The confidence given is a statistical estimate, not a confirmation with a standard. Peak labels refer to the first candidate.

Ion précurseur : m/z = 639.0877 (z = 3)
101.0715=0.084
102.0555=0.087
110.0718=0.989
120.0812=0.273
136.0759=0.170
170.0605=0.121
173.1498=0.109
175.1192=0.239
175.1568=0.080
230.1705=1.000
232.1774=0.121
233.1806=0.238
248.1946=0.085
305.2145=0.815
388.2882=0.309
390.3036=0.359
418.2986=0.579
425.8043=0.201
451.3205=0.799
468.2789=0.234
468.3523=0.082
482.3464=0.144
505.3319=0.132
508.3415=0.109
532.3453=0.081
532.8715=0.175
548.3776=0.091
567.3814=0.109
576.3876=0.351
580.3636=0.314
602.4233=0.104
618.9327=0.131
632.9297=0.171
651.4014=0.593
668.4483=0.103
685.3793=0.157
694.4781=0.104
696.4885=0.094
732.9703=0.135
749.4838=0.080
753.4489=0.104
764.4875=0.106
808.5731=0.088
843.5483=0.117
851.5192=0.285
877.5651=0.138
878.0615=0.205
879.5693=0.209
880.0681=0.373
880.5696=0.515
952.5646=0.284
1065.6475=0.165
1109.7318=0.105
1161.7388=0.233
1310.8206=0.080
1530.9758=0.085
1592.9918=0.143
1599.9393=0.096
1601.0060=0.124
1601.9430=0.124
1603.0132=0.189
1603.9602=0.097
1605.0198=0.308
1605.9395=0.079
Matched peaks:
102.0555 → Imm-E
305.2145 → tag ion
390.3036 → a1
418.2986 → b1
425.8043 → b2^2+
451.3205 → y1
482.3464 → b3^2+
532.8715 → b4^2+
567.3814 → b5-H2O^2+
576.3876 → b5^2+
580.3636 → y2
632.9297 → b6^2+
651.4014 → y3
668.4483 → b7^2+
732.9703 → b8^2+
749.4838 → y8^2+
764.4875 → y4
851.5192 → y5
952.5646 → y6
1065.6475 → y7
Ranked matches:
- [TMTpro]-IK[TMTpro]LTSIAEK[TMTpro] (0.99)
PTMs: a TMTpro tag on the N-terminus, a TMTpro tag on K2 and a TMTpro tag on K9
Chemical formula: C69[13C]21H158N14[15N]6O23
Theoretical neutral mass: 1914.2335 Da
Precursor mass error: +4.0 ppm
Explained intensity: 41%
Bond coverage: 8 of 8
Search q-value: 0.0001
From protein: Histidine ammonia-lyase (Hal, P35492)
Taxon: Mus musculus
Neutral mass: 1914.241 Da
Order not shown by the fragments: none

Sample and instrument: Organism(s): Mus musculus. Sample details: run type: fraction series; material: liver; fraction: 15. Digested with trypsin. Data were collected with HCD fragmentation on Orbitrap Exploris 480.